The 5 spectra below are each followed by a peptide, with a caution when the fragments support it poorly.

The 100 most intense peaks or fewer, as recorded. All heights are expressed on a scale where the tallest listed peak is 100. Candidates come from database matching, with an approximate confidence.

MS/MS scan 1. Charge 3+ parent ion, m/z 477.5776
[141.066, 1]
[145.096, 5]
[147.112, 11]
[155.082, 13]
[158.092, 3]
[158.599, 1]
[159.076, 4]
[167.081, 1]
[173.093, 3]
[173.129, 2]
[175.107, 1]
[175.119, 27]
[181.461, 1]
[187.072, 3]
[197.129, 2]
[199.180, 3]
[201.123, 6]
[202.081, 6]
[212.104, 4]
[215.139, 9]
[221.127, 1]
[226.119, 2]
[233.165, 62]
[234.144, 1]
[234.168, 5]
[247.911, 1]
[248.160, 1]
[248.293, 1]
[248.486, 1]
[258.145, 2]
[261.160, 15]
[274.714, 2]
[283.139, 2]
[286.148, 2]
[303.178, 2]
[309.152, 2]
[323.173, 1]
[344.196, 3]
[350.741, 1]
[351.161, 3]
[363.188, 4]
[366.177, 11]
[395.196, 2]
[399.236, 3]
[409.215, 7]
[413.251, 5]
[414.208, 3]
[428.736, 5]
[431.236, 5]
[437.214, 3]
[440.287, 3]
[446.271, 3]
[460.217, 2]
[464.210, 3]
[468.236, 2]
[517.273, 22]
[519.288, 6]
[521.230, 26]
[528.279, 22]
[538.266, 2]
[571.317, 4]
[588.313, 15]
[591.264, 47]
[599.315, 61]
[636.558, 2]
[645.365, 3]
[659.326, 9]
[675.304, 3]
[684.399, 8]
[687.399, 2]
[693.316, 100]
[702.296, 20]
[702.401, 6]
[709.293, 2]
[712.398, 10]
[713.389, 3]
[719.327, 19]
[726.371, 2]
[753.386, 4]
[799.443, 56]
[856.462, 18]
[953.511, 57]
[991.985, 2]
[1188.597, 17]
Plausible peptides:
1) RLEEALQC[Carbamidomethyl]QQR (near certain, 99%)
Error: +1.0 ppm; Observed mass: 1429.711 Da
Fragment matches: [(158.092, "y1-NH3"), (175.119, "y1"), (286.148, "y2-NH3"), (303.178, "y2"), (399.236, "b3"), (414.208, "y3-NH3"), (431.236, "y3"), (528.279, "b4"), (571.317, "a5"), (591.264, "y4"), (599.315, "b5"), (684.399, "a6"), (702.296, "y5-NH3"), (712.398, "b6"), (719.327, "y5")]

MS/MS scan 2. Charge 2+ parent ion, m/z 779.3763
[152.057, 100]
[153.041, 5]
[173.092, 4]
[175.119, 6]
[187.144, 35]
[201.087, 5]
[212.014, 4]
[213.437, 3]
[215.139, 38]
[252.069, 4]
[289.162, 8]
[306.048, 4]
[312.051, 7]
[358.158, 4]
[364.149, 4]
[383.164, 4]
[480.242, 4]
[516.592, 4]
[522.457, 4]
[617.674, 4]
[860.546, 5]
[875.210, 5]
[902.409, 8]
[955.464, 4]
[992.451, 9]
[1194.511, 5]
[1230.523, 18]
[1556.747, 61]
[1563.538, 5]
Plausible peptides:
1) TLIC[Carbamidomethyl]DSSTTVGEFK (very likely, 90%)
Error: -0.8 ppm; Observed mass: 1556.738 Da
Fragment matches: [(187.144, "a2"), (215.139, "b2"), (480.242, "y4"), (955.464, "y9"), (1230.523, "y11")]

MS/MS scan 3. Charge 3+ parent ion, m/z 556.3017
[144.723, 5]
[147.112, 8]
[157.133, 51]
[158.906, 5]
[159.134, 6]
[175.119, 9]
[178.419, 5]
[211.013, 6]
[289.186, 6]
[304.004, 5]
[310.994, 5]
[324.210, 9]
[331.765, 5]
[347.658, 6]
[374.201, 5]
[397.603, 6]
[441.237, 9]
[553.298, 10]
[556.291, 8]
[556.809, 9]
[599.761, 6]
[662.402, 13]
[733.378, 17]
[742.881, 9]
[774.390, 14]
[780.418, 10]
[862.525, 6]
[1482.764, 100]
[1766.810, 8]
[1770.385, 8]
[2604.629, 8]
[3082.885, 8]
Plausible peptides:
1) ALGNRDFLNLTYAAK (very likely, 90%)
Error: -0.3 ppm; Observed mass: 1665.883 Da
Fragment matches: [(147.112, "y1"), (157.133, "a2"), (289.186, "y3"), (553.298, "y5"), (733.378, "y13-NH3^2"), (774.390, "b7"), (780.418, "y7"), (1482.764, "y13")]

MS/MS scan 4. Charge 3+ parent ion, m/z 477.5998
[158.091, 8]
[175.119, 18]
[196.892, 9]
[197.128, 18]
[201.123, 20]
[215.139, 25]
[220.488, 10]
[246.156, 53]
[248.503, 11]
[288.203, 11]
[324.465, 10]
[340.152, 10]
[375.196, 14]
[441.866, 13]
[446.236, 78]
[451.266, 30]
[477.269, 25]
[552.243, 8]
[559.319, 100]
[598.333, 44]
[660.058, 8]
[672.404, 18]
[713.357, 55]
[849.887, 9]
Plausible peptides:
1) EVATISSAIIAEAR (very likely, 90%)
Error: -0.1 ppm; Observed mass: 1429.778 Da
Fragment matches: [(158.091, "y1-NH3"), (175.119, "y1"), (197.128, "int(TI-H2O)"), (201.123, "a2"), (215.139, "int(TI)"), (246.156, "y2"), (375.196, "y3"), (446.236, "y4"), (559.319, "y5"), (672.404, "y6")]

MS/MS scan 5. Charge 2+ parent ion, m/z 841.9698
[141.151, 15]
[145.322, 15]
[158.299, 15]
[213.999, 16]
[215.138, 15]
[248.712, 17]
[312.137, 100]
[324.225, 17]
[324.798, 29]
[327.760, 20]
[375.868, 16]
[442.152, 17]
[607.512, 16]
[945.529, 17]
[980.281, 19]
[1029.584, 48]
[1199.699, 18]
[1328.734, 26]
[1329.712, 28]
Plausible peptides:
1) GPSIEAVVQAEALISAK (toss-up, 60%)
2) anything else (toss-up, 40%)
Observed mass: 1681.925 Da
Fragment matches: [(1029.584, "y10"), (1199.699, "y12"), (1328.734, "y13")]

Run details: The sample material stems from Caenorhabditis elegans. The protease here was trypsin. The mass spectrometer was Q Exactive. Fragment peaks have been charge-reduced to 1+ wherever their charge could be determined.